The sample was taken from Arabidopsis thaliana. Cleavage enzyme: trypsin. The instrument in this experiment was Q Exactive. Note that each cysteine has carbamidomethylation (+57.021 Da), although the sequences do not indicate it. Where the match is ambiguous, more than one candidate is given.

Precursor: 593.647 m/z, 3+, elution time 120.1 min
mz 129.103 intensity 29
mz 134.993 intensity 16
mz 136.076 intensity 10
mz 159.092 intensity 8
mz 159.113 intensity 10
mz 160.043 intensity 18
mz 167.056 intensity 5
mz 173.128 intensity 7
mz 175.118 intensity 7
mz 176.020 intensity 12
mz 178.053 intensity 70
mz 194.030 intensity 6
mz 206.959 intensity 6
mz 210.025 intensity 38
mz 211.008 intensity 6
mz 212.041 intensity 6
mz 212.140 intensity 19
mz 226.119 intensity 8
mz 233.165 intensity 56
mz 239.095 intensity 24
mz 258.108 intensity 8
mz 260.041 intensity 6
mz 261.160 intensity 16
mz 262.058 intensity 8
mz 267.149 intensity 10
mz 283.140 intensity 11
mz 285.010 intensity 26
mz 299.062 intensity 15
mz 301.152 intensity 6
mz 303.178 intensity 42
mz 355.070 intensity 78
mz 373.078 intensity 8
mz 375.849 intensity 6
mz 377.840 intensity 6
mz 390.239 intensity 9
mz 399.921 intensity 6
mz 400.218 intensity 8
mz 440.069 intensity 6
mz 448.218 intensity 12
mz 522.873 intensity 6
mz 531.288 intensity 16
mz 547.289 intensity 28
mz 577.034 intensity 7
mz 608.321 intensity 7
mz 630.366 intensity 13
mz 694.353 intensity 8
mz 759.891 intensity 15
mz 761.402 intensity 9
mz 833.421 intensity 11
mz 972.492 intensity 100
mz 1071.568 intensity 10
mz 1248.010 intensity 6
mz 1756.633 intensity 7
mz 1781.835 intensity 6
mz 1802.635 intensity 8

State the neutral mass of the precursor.
Neutral mass: 1777.919 Da; formula: (m/z − 1.00728) × 3.

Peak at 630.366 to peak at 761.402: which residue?
The difference is 131.036, which corresponds to methionine (M), residue mass 131.040.

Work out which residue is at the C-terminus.
The residue is arginine (R).

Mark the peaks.
  175.118 y1 +R
  303.178 y2 +Q
  531.288 y4 +LD
  630.366 y5 +V
  761.402 y6 +M
  972.492 y8 +PN
  1071.568 y9 +V
  759.891 y13^2
  833.421 y14^2 +F
  261.160 b2 +IF
  233.165 a2
  301.152 internal-GDK
  400.218 internal-GDKV
  448.218 internal-FGDK

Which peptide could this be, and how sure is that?
IFFGDKVPNMVLDQR
Confidence: almost certain
Other possibilities: none

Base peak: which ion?
m/z 972.492 is y8: the last 8 residues (PNMVLDQR), charge 1+.

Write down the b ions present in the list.
b2.